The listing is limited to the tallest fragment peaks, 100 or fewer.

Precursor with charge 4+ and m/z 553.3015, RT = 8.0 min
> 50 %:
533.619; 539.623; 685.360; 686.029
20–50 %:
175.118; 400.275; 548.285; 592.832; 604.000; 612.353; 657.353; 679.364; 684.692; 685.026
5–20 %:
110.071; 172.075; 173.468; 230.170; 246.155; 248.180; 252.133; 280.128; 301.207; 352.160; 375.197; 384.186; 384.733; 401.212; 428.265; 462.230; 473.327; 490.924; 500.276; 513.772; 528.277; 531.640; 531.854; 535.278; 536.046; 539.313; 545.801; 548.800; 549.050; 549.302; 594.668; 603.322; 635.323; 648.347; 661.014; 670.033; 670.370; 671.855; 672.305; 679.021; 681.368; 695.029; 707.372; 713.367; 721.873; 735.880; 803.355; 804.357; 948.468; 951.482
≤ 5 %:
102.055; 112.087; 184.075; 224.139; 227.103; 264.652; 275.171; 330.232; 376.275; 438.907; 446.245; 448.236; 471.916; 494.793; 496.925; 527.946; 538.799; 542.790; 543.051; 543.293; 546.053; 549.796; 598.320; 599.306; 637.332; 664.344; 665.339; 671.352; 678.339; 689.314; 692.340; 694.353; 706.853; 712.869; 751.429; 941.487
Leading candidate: [TMT6plex]-AVPDREEGGQSPK[TMT6plex]PER
Confidence: 99%
Mods: a TMT 6/10/11-plex tag on the N-terminus and a TMT 6/10/11-plex tag on K13 | Monoisotopic mass: 2209.1857 Da | Precursor error: -4.0 ppm | Bonds covered: 9 of 15 | Organism: Chaetomium thermophilum | Neutral mass: 2209.177 Da | Order taken from the database: P3-D4, G8-S11, P12-K13, P14-E15
Fragment matches:
- y12 3+, 533.619
- b13 3+, 604.000
- b15 3+, 679.364
- b4, 612.353
- y9 2+, 592.832
- y1, 175.118
- y10 2+, 657.353
- b2, 400.275
- y11 2+, 721.873
- precursor-NH3 4+, 549.050
- tag ion, 230.170
- b7 2+, 513.772
- y3-NH3, 384.186
- precursor-NH3 4+ iso1, 549.302
- b5 2+, 384.733
- b1, 301.207
- y5 2+, 428.265
- y11-NH3 2+, 713.367
- y10-H2O 2+, 648.347
- precursor-H2O 4+, 548.800
- y3, 401.212
- b5-NH3, 751.429
- y15 3+, 637.332
- b11 2+, 678.339
- y11-H2O 2+, 712.869
- imm. E, 102.055
- imm. R-NH3, 112.087

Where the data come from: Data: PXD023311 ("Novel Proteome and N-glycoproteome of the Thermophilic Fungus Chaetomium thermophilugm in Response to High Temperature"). Sample from Thermochaetoides thermophila. The sample: strain: CGMCC 3.17990; material: mycelium; medium: CCM medium; time: 3 days growth; temperature: 30, 50 and 55 °C mixed in one TMT set; fraction: 7. Proteins were cut into peptides with trypsin. Acquired on Q Exactive Plus with HCD.